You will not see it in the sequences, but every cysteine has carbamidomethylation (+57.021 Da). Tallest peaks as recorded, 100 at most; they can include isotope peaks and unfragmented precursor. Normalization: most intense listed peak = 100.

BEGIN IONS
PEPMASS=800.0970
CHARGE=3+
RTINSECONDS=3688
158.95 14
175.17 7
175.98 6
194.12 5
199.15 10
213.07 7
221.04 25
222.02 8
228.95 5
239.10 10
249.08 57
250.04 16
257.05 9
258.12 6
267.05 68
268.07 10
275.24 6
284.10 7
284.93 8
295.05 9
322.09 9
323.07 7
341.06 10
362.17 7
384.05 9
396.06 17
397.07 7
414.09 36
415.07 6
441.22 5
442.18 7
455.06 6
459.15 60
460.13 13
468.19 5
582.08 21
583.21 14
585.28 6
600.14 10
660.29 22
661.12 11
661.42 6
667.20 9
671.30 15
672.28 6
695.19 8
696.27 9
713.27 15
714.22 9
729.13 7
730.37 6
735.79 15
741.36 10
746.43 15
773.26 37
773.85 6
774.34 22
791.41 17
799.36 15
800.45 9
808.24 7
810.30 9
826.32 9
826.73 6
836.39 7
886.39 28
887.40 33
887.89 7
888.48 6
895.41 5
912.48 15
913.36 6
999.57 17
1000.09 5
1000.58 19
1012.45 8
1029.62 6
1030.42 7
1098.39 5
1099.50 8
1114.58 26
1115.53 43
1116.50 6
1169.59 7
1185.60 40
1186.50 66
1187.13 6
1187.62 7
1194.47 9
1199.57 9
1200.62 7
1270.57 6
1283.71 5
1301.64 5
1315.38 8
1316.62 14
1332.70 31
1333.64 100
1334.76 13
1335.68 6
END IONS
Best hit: LLNNKYPDAVATWLKPDPSQK (confidence 99%)
Modified residues: none | Molecular formula: C110H172N28O32 | Monoisotopic mass: 2397.2692 Da | Error: -0.0 ppm | Bond coverage: 9 of 20 | Measured neutral mass: 2397.269 Da | Order taken from the database: L1-N3, K5-Y6, P7-V10, A11-W13, L14-K15, P16-D17, Q20-K21
Labelled peaks: 158.95 (W immonium); 199.15 (a2); 257.05 (y2-H2O); 275.24 (y2); 341.06 (b3); 362.17 (y3); 441.22 (y4-H2O); 442.18 (y4-NH3); 455.06 (b4); 459.15 (y4); 460.13 (y4 iso1); 671.30 (y6); 672.28 (y6 iso1); 746.43 (b6); 791.41 (b14-H2O++); 912.48 (y8); 913.36 (y8 iso1); 1012.45 (b9-NH3); 1199.57 (y10 or b11); 1270.57 (y11)

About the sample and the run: Digestion of the proteins employed trypsin. Fragmentation technique: HCD. MS2 resolution: low (0.5 m/z tolerance).